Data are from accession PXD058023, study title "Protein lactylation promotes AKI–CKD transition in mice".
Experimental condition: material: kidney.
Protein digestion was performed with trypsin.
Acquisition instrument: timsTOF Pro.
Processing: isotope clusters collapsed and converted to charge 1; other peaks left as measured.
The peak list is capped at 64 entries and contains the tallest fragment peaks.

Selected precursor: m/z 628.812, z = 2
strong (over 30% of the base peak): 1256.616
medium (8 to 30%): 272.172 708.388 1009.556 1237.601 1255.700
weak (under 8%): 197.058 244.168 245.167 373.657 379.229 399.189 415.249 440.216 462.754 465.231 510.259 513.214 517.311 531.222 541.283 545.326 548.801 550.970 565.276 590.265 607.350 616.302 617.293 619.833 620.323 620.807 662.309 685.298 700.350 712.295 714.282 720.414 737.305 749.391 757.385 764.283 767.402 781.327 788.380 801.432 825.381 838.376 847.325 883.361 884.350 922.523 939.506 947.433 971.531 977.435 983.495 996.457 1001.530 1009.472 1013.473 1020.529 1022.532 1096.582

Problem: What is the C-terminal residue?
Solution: Lysine (K).

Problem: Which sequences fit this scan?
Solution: C(+57.02)SSK(+86.04)YSTIPK 0.90

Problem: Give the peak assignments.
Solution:
244.168,y2
531.222,b4-H2O
545.326,y5
548.801,y9 2+
708.388,y6
712.295,b5
781.327,b6-H2O
883.361,b7-NH3
922.523,y7
1009.556,y8
1013.473,b8
1096.582,y9
1256.616,precursor

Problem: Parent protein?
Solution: Hepatocyte growth factor-regulated tyrosine kinase substrate (Hgs, Q99LI8), residues 193 to 202.